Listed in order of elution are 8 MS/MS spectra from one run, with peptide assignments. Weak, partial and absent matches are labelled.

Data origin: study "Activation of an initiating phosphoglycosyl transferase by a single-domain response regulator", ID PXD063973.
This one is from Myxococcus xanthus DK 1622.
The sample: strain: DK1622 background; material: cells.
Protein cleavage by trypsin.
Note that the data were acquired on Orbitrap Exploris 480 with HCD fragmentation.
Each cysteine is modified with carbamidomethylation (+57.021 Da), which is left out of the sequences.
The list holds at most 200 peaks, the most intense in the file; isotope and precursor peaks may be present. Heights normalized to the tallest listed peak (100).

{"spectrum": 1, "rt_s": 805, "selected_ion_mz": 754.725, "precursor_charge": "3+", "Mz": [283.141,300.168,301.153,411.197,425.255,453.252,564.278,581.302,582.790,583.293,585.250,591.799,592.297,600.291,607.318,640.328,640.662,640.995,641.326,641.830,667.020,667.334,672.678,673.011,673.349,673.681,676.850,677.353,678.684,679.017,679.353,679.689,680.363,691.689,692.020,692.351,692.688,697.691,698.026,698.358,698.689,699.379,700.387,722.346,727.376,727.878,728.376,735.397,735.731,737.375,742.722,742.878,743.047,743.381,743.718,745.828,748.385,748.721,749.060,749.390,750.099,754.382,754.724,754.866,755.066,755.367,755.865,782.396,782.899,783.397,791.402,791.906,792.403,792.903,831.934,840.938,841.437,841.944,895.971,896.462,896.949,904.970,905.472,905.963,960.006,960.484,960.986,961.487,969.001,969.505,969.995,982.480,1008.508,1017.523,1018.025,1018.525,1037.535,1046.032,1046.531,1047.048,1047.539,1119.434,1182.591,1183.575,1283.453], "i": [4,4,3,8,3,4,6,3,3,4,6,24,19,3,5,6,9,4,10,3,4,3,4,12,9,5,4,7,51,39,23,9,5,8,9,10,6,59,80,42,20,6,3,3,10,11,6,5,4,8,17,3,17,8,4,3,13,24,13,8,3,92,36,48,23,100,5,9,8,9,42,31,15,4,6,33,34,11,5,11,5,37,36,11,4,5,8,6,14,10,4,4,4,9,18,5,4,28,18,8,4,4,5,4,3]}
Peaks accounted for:
699.379: y6
1182.591: y10
591.799: y10++
641.326: y11++
676.850: y12++
727.376: y13++
791.402: y14++
840.938: y15++
904.970: y16++
969.001: y17++
1017.523: y18++
678.684: y18+++
1046.032: y19++
697.691: y19+++
453.252: b5
581.302: b6
582.790: y10-H2O++
583.293: y10-NH3++
782.396: y14-H2O++
831.934: y15-H2O++
895.971: y16-H2O++
896.462: y16-NH3++
960.484: y17-NH3++
1008.508: y18-H2O++
1037.535: y19-NH3++
564.278: b6-NH3
748.385: precursor-H2O+++
748.721: precursor-NH3+++
283.141: internal-GPQ
301.153: internal-QTA
411.197: internal-GPQQ
592.297: y10++ isotope
641.830: y11++ isotope
677.353: y12++ isotope
679.017: y18+++ isotope
679.353: y18+++ 2nd isotope
679.689: y18+++ 3rd isotope
698.026: y19+++ isotope
698.358: y19+++ 2nd isotope
698.689: y19+++ 3rd isotope
700.387: y6 isotope
727.878: y13++ isotope
728.376: y13++ 2nd isotope
749.060: precursor-NH3+++ isotope
749.390: precursor-NH3+++ 2nd isotope
782.899: y14-H2O++ isotope
783.397: y14-H2O++ 2nd isotope
791.906: y14++ isotope
792.403: y14++ 2nd isotope
792.903: y14++ 3rd isotope
841.437: y15++ isotope
841.944: y15++ 2nd isotope
905.472: y16++ isotope
960.986: y17-NH3++ isotope
961.487: y17-NH3++ 2nd isotope
969.505: y17++ isotope
1018.025: y18++ isotope
1018.525: y18++ 2nd isotope
1046.531: y19++ isotope
Proposed peptides:
1) GLGPQQVQTAVPDRDKGEHTK at M+1 99%
Modified residues: none
Calculated monoisotopic mass: 2260.1560 Da
Explained intensity: 63%
Bonds covered: 11 of 20
Precursor neutral mass: 2261.153 Da (M+1 peak)

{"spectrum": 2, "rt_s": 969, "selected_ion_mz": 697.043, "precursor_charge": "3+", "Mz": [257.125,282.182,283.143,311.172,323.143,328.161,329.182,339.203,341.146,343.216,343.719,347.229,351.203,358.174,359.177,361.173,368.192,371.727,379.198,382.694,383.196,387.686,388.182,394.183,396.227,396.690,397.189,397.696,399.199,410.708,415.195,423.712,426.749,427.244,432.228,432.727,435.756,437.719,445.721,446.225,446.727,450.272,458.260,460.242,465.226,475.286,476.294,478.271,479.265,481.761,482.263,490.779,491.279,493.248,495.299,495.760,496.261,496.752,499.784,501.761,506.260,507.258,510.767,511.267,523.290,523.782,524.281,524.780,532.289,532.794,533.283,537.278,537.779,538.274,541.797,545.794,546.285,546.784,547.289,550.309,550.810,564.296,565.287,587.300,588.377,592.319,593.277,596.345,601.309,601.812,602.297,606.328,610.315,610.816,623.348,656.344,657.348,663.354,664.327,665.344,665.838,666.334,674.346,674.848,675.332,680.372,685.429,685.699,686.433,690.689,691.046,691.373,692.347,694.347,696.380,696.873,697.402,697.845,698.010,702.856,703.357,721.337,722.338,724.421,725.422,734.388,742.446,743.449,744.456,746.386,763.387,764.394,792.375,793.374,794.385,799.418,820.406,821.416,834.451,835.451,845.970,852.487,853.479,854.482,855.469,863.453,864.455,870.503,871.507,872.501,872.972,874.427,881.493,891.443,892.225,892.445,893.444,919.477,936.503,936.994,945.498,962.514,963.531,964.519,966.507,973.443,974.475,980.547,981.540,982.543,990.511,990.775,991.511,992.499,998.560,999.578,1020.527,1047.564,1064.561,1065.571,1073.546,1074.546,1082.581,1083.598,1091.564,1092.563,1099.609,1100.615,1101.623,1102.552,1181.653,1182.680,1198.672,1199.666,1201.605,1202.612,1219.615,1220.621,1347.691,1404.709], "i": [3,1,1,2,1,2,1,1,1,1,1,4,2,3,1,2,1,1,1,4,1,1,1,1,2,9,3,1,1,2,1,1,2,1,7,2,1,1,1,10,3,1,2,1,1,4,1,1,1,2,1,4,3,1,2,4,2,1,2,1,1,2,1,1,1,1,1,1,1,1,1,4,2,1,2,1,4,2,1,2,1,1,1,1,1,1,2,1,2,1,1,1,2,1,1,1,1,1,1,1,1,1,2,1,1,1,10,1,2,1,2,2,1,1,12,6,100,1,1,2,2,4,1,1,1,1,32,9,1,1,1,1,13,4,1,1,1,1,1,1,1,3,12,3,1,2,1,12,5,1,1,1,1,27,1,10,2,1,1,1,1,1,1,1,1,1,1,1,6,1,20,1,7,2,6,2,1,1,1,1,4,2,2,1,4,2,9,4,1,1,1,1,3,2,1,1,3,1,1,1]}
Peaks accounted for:
347.229: y3
475.286: y4
588.377: y5
685.429: y6
343.216: y6++
742.446: y7
371.727: y7++
870.503: y8
435.756: y8++
998.560: y9
499.784: y9++
1099.609: y10
550.309: y10++
1198.672: y11
845.970: y16++
881.493: y17++
328.161: b4
399.199: b5
593.277: b7
721.337: b8
361.173: b8++
792.375: b9
396.690: b9++
891.443: b10
446.225: b10++
990.511: b11
495.760: b11++
1091.564: b12
546.285: b12++
1219.615: b13
610.315: b13++
674.346: b14++
1404.709: b15
702.856: b15++
458.260: y4-NH3
852.487: y8-H2O
853.479: y8-NH3
426.749: y8-H2O++
427.244: y8-NH3++
980.547: y9-H2O
981.540: y9-NH3
490.779: y9-H2O++
1082.581: y10-NH3
541.797: y10-NH3++
1181.653: y11-NH3
872.972: y17-NH3++
936.503: y18-H2O++
387.686: b9-H2O++
388.182: b9-NH3++
1073.546: b12-H2O
537.278: b12-H2O++
1201.605: b13-H2O
601.309: b13-H2O++
665.344: b14-H2O++
694.347: b15-NH3++
565.287: a7
863.453: a10
962.514: a11
691.046: precursor-H2O+++
257.125: internal-QQ
283.143: internal-QGP
311.172: internal-VTQ-H2O
329.182: internal-VTQ
339.203: internal-PIQ
358.174: internal-TQQ
394.183: internal-QAGH
396.227: internal-QGPI
415.195: internal-TQQG
343.719: y6++ isotope
359.177: internal-TQQ isotope
397.189: b9++ isotope
446.727: b10++ isotope
491.279: y9-H2O++ isotope
496.261: b11++ isotope
537.779: b12-H2O++ isotope
546.784: b12++ isotope
547.289: b12++ 2nd isotope
550.810: y10++ isotope
601.812: b13-H2O++ isotope
610.816: b13++ isotope
674.848: b14++ isotope
686.433: y6 isotope
703.357: b15++ isotope
722.338: b8 isotope
743.449: y7 isotope
744.456: y7 2nd isotope
793.374: b9 isotope
854.482: y8-NH3 isotope
864.455: a10 isotope
871.507: y8 isotope
892.445: b10 isotope
893.444: b10 2nd isotope
982.543: y9-NH3 isotope
991.511: b11 isotope
1074.546: b12-H2O isotope
1092.563: b12 isotope
1100.615: y10 isotope
1101.623: y10 2nd isotope
1199.666: y11 isotope
1202.612: b13-H2O isotope
1220.621: b13 isotope
Proposed peptides:
1) AGAQAGHQAVVTQQGPIQVTK 99%
Modified residues: none
Calculated monoisotopic mass: 2088.1076 Da
Explained intensity: 62%
Bonds covered: 14 of 20
Precursor neutral mass: 2088.107 Da

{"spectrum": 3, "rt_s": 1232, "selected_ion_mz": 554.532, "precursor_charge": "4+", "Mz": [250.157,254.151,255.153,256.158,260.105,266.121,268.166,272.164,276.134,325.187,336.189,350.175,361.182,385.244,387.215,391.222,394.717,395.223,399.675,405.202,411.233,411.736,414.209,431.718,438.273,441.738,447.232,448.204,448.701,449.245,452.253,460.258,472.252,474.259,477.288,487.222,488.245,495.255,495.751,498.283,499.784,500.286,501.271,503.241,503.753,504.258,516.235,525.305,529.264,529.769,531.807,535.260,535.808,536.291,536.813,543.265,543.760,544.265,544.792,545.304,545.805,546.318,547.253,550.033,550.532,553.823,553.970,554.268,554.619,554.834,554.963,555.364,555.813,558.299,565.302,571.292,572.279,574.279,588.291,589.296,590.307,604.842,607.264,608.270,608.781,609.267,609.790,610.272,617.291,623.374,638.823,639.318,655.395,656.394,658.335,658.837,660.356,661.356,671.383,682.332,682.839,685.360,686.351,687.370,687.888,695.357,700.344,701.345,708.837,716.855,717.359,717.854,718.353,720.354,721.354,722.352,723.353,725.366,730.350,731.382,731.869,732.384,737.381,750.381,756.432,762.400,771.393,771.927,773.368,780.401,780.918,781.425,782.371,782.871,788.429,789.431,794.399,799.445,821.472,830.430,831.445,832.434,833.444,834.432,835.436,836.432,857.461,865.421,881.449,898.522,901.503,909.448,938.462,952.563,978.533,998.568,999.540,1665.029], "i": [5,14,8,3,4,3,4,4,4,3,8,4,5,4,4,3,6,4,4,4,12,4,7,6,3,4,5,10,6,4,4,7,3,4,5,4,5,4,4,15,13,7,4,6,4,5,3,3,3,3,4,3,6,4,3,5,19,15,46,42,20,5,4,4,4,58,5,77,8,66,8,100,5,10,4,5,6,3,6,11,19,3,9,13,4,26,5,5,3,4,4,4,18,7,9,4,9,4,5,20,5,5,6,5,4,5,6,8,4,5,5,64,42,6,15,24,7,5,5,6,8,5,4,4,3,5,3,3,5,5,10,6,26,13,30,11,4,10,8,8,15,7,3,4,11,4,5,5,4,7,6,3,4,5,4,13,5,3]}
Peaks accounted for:
660.356: y5
788.429: y7
394.717: y7++
901.503: y8
998.568: y9
499.784: y9++
565.302: y10++
701.345: y18+++
503.241: b4
350.175: b6++
414.209: b7++
543.760: b9++
771.393: y7-NH3
686.351: y12-NH3++
750.381: y13-NH3++
682.332: b6-NH3
405.202: b7-H2O++
550.033: precursor-H2O++++
395.223: y7++ isotope
500.286: y9++ isotope
544.265: b9++ isotope
661.356: y5 isotope
789.431: y7 isotope
Proposed peptides:
1) LN(+0.98)HHPVQMQMPIGAEDRLK 75%
Precursor neutral mass: 2214.099 Da

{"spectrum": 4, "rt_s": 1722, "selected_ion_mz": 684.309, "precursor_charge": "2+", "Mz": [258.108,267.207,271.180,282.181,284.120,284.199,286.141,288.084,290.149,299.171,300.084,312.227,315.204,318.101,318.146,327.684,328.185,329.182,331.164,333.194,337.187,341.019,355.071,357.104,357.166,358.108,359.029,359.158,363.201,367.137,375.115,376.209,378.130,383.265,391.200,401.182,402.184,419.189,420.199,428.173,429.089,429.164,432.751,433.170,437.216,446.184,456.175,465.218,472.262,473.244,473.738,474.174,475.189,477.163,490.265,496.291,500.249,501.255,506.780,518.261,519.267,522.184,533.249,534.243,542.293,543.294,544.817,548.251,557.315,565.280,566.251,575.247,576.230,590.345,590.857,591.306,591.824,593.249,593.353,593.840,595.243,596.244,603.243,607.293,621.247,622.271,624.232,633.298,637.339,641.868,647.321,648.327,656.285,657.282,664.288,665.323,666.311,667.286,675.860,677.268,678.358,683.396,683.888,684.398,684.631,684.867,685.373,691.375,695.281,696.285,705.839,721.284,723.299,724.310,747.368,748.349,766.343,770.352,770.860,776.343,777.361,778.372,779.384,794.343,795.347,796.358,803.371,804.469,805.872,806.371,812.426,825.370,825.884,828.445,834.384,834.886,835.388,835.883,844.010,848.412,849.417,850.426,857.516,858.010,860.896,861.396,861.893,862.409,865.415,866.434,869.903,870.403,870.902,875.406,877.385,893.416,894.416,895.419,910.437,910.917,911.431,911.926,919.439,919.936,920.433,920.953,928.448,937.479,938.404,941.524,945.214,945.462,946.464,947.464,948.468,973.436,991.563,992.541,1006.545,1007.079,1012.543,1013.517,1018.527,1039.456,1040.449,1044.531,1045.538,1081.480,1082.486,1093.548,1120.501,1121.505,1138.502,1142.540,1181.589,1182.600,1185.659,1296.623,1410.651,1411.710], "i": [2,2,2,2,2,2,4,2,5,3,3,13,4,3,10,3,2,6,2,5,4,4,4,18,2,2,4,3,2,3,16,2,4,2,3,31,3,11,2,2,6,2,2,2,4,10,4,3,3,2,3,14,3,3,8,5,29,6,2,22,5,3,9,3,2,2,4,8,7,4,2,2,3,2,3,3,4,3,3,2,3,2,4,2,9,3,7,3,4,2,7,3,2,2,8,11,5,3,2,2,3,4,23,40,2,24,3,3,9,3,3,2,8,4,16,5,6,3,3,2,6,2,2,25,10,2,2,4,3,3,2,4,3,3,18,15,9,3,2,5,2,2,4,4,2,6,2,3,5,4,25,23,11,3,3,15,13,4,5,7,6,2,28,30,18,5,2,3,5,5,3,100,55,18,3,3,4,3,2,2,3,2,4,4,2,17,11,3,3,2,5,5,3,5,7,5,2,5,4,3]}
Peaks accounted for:
329.182: y3
747.368: y7
375.115: b4
474.174: b5
621.247: b6
938.404: b9
1039.456: b10
1138.502: b11
633.298: y6-NH3
300.084: b3-H2O
357.104: b4-H2O
456.175: b5-H2O
603.243: b6-H2O
1120.501: b11-H2O
358.108: b4-H2O isotope
1121.505: b11-H2O isotope
Proposed peptides:
1) DDSGVFPGYTVPN 70%
Precursor neutral mass: 1366.603 Da

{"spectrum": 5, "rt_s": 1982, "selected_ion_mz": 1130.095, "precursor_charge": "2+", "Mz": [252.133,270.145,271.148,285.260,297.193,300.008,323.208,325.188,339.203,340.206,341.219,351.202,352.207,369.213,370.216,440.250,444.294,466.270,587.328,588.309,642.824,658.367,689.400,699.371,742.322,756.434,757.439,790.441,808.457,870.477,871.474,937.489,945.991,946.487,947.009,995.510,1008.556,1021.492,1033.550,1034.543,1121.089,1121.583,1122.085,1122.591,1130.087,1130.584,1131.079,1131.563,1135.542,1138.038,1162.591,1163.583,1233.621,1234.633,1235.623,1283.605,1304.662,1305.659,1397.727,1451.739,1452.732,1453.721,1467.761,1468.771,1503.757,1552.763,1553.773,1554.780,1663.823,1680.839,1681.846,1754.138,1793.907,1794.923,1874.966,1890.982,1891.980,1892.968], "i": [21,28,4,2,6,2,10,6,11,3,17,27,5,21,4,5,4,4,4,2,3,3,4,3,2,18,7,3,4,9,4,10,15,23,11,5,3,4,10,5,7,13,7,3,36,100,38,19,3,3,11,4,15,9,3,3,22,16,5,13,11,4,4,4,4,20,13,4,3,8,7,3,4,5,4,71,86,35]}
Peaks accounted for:
444.294: y4
756.434: y7
870.477: y8
1033.550: y9
1162.591: y10
1233.621: y11
1304.662: y12
1451.739: y13
1552.763: y14
1680.839: y15
1793.907: y16
1890.982: y17
945.991: y17++
995.510: y18++
270.145: b3
369.213: b4
466.270: b5
808.457: b8
1503.757: b14
1663.823: y15-NH3
937.489: y17-NH3++
252.133: b3-H2O
351.202: b4-H2O
689.400: b7-H2O
790.441: b8-H2O
1008.556: b10-H2O
341.219: a4
1121.089: precursor-H2O++
1121.583: precursor-NH3++
1130.087: precursor++
339.203: internal-PLQ
440.250: internal-PLQT
271.148: b3 isotope
340.206: internal-PLQ isotope
352.207: b4-H2O isotope
370.216: b4 isotope
757.439: y7 isotope
871.474: y8 isotope
946.487: y17++ isotope
1122.085: precursor-NH3++ isotope
1122.591: precursor-NH3++ 2nd isotope
1234.633: y11 isotope
1305.659: y12 isotope
1452.732: y13 isotope
1553.773: y14 isotope
1554.780: y14 2nd isotope
1681.846: y15 isotope
1794.923: y16 isotope
1891.980: y17 isotope
1892.968: y17 2nd isotope
Proposed peptides:
1) PATVPLQTFAAEYNPNTGVLR 99%
Modified residues: none
Calculated monoisotopic mass: 2258.1695 Da
Explained intensity: 73%
Bonds covered: 13 of 20
Precursor neutral mass: 2258.175 Da

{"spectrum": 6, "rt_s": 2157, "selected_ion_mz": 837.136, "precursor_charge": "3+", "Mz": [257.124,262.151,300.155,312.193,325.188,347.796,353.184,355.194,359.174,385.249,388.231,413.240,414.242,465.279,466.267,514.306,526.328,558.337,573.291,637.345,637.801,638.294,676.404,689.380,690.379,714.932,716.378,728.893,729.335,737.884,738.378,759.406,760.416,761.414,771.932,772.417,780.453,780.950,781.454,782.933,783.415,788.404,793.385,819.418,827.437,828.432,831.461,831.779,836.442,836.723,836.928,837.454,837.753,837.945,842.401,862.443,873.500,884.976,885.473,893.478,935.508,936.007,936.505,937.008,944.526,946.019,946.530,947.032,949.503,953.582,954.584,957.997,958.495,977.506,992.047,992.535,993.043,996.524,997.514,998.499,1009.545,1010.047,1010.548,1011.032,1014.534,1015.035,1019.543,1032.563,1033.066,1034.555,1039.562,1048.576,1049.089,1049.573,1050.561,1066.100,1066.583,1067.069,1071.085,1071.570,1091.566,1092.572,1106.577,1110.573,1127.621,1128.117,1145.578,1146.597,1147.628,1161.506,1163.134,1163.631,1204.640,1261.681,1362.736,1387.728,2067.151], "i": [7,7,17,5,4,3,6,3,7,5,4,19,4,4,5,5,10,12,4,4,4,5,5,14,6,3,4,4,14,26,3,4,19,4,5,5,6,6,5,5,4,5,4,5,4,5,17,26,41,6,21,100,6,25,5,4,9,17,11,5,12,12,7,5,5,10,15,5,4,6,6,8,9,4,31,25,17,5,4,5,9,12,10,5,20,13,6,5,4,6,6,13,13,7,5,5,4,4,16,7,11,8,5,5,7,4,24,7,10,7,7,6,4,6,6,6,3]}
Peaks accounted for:
388.231: y3
558.337: y5
689.380: y6
760.416: y7
873.500: y8
944.526: y9
884.976: y17++
935.508: y18++
992.047: y19++
1048.576: y20++
300.155: b3
413.240: b4
526.328: b5
953.582: b9
782.933: b15++
385.249: a4
414.242: b4 isotope
690.379: y6 isotope
761.414: y7 isotope
885.473: y17++ isotope
936.007: y18++ isotope
936.505: y18++ 2nd isotope
937.008: y18++ 3rd isotope
954.584: b9 isotope
Proposed peptides:
1) ALDLILTGRPVSAQEALAMGLVNR at M+1 99%
Modified residues: none
Calculated monoisotopic mass: 2507.3894 Da
Explained intensity: 23%
Bonds covered: 12 of 23
Precursor neutral mass: 2508.386 Da (M+1 peak)

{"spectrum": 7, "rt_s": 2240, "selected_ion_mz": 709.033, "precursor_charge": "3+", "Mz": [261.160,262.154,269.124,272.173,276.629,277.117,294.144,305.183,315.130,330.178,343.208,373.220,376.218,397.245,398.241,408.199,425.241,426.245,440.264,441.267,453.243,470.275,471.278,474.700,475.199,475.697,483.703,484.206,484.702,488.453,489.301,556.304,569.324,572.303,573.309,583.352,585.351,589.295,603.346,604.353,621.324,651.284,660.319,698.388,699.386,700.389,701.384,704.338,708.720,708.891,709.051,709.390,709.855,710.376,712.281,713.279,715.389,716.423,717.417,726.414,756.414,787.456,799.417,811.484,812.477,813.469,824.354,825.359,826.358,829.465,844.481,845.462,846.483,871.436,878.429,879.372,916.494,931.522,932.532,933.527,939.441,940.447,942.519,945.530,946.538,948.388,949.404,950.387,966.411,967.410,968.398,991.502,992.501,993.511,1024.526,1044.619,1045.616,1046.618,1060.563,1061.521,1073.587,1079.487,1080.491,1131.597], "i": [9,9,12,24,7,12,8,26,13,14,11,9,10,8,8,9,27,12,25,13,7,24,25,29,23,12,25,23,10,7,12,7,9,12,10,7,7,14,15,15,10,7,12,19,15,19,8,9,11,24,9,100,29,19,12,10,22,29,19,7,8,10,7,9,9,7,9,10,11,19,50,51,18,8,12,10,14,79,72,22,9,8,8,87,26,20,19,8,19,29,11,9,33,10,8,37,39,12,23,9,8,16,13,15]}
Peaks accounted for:
305.183: y3
376.218: y4
489.301: y5
603.346: y6
716.423: y7
787.456: y8
844.481: y9
931.522: y10
1044.619: y11
261.160: b2
408.199: b3
651.284: b6
879.372: b9
966.411: b10
1079.487: b11
948.388: b10-H2O
604.353: y6 isotope
932.532: y10 isotope
933.527: y10 2nd isotope
967.410: b10 isotope
1045.616: y11 isotope
1046.618: y11 2nd isotope
1080.491: b11 isotope
Proposed peptides:
1) FLM(+15.99)DGAGGNSLLSGALNLATGK at M+2 99%
Modified residues: oxidation on M3
Calculated monoisotopic mass: 2122.0729 Da
Explained intensity: 30%
Bonds covered: 14 of 21
Precursor neutral mass: 2124.077 Da (M+2 peak)

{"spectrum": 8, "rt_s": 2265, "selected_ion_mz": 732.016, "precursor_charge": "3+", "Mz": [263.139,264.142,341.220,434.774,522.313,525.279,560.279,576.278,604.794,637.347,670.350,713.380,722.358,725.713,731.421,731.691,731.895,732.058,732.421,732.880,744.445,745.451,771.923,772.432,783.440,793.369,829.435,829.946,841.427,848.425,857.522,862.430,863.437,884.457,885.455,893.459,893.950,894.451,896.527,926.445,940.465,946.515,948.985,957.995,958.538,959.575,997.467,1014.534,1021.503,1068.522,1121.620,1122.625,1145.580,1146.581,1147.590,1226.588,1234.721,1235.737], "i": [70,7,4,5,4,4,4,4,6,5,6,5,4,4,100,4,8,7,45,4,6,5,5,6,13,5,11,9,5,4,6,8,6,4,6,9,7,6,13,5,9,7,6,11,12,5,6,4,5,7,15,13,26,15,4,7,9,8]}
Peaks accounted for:
263.139: y2
940.465: b8
997.467: b9
1068.522: b10
1226.588: b12
670.350: b13++
576.278: b11-H2O++
604.794: b12-H2O++
264.142: y2 isotope
Proposed peptides:
1) LTDHLTCVGATGLEMGGFAPF 90%
Modified residues: only the fixed ones
Calculated monoisotopic mass: 2193.0235 Da
Explained intensity: 20%
Bonds covered: 6 of 20
Precursor neutral mass: 2193.026 Da